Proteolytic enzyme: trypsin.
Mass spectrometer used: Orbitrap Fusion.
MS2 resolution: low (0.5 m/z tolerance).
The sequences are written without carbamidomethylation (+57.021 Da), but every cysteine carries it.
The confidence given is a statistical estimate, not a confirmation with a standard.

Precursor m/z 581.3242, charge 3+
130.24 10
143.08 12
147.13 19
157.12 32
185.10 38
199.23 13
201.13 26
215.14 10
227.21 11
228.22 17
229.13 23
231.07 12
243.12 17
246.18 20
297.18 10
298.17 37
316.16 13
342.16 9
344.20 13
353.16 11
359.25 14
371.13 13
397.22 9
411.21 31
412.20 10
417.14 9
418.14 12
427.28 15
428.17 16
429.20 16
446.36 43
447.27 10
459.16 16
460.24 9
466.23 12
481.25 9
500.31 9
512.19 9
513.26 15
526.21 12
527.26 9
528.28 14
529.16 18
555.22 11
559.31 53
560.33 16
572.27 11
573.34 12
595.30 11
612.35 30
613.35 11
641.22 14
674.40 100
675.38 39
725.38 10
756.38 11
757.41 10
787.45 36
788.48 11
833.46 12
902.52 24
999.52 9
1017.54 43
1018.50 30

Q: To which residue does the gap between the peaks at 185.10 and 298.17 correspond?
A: Observed 113.07, residue mass 113.08, matched to leucine or isoleucine (L/I).

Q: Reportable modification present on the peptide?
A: No, nothing to report.

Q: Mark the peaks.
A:
147.13  y1
157.12  a2
185.10  b2
229.13  y2-NH3
246.18  y2
298.17  b3
359.25  y3
427.28  b4
446.36  y4
447.27  y4 M+1
555.22  b5
559.31  y5
560.33  y5 M+1
595.30  b6-NH3
612.35  b6
613.35  b6 M+1
674.40  y6
675.38  y6 M+1
725.38  b7
787.45  y7
788.48  y7 M+1
902.52  y8
1017.54  y9
1018.50  y9 M+1

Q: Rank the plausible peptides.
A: ALLEQGIDDLDLSLVK (secure)

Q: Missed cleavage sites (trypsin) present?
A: Count: 0.

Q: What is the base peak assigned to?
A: m/z 674.40 is y6: the last 6 residues (DLSLVK), charge 1+.